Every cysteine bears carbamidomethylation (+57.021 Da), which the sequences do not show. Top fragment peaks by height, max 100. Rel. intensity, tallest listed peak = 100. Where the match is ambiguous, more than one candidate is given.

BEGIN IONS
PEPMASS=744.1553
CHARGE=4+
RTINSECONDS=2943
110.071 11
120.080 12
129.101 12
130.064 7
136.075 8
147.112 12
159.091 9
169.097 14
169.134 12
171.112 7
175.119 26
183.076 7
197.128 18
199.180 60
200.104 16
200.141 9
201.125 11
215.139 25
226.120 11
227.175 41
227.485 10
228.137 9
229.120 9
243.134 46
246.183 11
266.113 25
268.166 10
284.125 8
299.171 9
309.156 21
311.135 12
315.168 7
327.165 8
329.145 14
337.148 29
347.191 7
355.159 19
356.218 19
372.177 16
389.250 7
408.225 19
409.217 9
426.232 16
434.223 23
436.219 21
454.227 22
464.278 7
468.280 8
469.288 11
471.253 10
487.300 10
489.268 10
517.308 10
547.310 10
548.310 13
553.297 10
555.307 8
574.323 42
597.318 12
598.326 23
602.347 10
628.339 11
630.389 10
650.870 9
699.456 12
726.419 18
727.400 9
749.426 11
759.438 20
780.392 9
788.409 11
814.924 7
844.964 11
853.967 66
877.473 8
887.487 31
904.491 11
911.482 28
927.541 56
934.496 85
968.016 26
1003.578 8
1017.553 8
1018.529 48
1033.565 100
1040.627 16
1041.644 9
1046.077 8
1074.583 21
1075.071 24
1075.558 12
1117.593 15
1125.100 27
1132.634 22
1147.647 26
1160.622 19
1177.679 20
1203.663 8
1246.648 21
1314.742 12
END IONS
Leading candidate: LLEAQVATGGVIDPTGHHHLPMLVALQR (high)
Modified residues: none; Chemical formula: C132H217N39O37S; Theoretical neutral mass: 2972.6018 Da; Explained intensity: 31%; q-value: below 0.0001; Organism: Bos taurus
Fragment assignments:
| m/z | ion |
|---|---|
| 110.071 | H immonium |
| 175.119 | y1 |
| 199.180 | a2 |
| 227.175 | b2 |
| 299.171 | int AQV |
| 311.135 | int EAQ-H2O |
| 315.168 | int TGGV |
| 329.145 | int EAQ |
| 356.218 | b3 |
| 464.278 | y8++ |
| 469.288 | y4-H2O |
| 487.300 | y4 |
| 555.307 | b5 |
| 699.456 | y6 |
| 844.964 | y15-H2O++ |
| 853.967 | y15++ |
| 911.482 | y16++ |
| 927.541 | y8 |
| 968.016 | y17++ |
| 1017.553 | y18++ |
| 1040.627 | y9 |
| 1046.077 | y19++ |
| 1074.583 | y20++ |
| 1125.100 | y21++ |
| 1160.622 | y22++ |
| 1177.679 | y10 |
| 1314.742 | y11 |

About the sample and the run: Sample from Bos taurus. Recorded for this sample: strain: Holstein; material: rumen epithelium. The proteins underwent trypsin digestion. MS/MS on Q Exactive HF, fragmentation by HCD.